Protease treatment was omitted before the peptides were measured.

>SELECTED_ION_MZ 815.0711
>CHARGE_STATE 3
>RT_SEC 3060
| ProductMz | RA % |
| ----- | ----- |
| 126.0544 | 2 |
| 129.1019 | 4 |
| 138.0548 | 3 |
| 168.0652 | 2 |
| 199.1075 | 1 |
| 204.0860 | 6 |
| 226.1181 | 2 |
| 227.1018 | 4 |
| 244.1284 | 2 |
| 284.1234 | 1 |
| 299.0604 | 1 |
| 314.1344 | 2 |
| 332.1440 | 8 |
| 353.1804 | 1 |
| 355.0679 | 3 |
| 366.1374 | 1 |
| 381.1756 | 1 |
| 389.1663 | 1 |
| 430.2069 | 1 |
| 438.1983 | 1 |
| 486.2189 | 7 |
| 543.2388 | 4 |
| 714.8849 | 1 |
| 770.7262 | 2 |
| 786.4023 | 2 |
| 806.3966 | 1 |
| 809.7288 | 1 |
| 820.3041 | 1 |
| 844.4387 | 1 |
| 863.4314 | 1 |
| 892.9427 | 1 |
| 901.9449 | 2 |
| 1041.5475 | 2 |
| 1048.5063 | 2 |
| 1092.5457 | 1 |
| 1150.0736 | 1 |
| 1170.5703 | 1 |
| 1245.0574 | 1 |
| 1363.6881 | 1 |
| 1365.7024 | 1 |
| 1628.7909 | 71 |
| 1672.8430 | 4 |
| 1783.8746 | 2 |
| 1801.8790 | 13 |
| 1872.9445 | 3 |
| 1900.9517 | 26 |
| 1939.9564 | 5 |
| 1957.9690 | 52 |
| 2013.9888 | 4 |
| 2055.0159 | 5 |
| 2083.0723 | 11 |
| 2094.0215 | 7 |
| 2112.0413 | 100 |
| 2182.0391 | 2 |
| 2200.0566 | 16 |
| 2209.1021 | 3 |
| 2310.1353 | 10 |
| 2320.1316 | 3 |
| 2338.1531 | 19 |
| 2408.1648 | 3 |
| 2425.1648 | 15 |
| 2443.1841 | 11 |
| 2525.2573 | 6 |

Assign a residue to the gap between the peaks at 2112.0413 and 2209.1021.
Observed difference: 97.0608. Matching residue: proline (P). Residue mass: 97.0528.

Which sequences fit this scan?
DKWTEYRITAVAHTEVGPGPES - 99%

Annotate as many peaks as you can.
b2-18 226.1181, b2-17 227.1018, b2 244.1284, internal GPE 284.1234, y3-18 314.1344, y3 332.1440, internal PGPE 381.1756, y4 389.1663, b3 430.2069, y5 486.2189, y6 543.2388, b13^2+ 786.4023, b15-17^2+ 892.9427, b8 1092.5457, b11 1363.6881, b14 1672.8430, y17 1783.8746, b15 1801.8790, a16 1872.9445, b16 1900.9517, b17-18 1939.9564, b17 1957.9690, y19 2013.9888, b18 2055.0159, b19-18 2094.0215, b19 2112.0413, y20-18 2182.0391, y20 2200.0566, b20 2209.1021, y21-18 2310.1353, b21-18 2320.1316, b21 2338.1531, precursor 2443.1841

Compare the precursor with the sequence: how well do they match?
We calculate m/z 815.0678, so the error is +4.1 ppm.

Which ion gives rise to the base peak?
The ion at m/z 2112.0413 is b19, corresponding to the first 19 residues (DKWTEYRITAVAHTEVGPG), charge 1+.

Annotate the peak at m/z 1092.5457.
It is b8 at m/z 1092.5457: the first 8 residues (DKWTEYRI), charge 1+.